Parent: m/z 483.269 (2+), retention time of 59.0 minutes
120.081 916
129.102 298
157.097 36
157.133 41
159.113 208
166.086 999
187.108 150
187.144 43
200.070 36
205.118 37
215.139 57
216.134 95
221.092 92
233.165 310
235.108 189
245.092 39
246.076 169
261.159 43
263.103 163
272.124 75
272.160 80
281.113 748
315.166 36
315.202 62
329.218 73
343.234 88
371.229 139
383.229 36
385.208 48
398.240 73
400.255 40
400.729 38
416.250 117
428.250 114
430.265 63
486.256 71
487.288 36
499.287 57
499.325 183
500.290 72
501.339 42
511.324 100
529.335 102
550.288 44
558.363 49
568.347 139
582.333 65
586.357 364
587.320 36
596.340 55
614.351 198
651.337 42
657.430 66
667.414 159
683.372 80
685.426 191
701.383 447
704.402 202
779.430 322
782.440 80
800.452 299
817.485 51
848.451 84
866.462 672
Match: VSKTLGVDF
P(correct): 99%
Modifications: none
Molecular formula: C44H72N10O14
Backbone bonds with an ion: 8 of 8
Neutral mass: 964.523 Da
Order taken from the database: none
Peaks accounted for:
- y1 +F, 166.09
- y2 +D, 281.11
- y5 +LGV, 550.29
- y6 +T, 651.34
- y7 +K, 779.43
- y8 +S, 866.46
- b2 +VS, 187.11
- b3 +K, 315.20
- b4 +T, 416.25
- b5 +L, 529.34
- b6 +G, 586.36
- b7 +V, 685.43
- b8 +D, 800.45
- b8 2+, 400.73
- y2-H2O, 263.10
- y8-H2O, 848.45
- b4-H2O, 398.24
- b5-H2O, 511.32
- b6-H2O, 568.35
- b7-H2O, 667.41
- b8-H2O, 782.44
- a2, 159.11
- a5, 501.34
- a6, 558.36
- a7, 657.43
- GV-CO internal, 129.10
- GV internal, 157.10
- TL-CO internal, 187.14
- TL internal, 215.14
- SK internal, 216.13
- GVD internal, 272.12
- TLG internal, 272.16
- KTL internal, 343.23
- TLGV internal, 371.23
- LGVD internal, 385.21
- KTLG internal, 400.26
- SKTL internal, 430.27
- imm. F, 120.08

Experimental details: Taxonomy: Homo sapiens. The sample: extract: HLA-I bound peptides (immunoprecipitation). Which protease was used? None; the peptides were measured undigested. Mass spectrometer: Orbitrap Fusion Lumos. Fragmentation method: HCD.